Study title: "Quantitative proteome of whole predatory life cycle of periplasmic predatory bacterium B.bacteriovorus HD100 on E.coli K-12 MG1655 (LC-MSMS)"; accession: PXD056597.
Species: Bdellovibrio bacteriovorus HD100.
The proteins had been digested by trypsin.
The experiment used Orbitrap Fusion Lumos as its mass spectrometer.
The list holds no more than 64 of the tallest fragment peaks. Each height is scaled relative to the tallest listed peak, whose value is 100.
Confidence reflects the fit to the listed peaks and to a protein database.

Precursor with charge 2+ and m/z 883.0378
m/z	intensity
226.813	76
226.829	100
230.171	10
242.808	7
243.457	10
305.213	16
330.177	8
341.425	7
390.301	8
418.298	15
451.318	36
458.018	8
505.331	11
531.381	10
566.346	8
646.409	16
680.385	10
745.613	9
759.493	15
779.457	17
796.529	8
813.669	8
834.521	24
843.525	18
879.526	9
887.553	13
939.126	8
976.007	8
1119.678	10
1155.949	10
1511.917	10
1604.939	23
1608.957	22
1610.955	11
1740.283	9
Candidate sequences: {"[+304.2071]-LIDLQVVNDK[+304.2071]": "99%"}
Modified residues: a TMTpro tag on the N-terminus and a TMTpro tag on K10
Precursor error: -1.8 ppm
Matched intensity: 28%
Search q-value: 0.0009
Protein match: Uncharacterized protein (Bd0086, Q6MRJ3)
Protein's organism: Bdellovibrio bacteriovorus
Residues whose order the peaks leave open: none
Peak labels:
ion	m/z
y1	451.318
y4	779.457
b3	646.409
cleaved tag	305.213
b1	418.298
b4	759.493
b5	887.553
b2	531.381
y3	680.385
a1	390.301
y2	566.346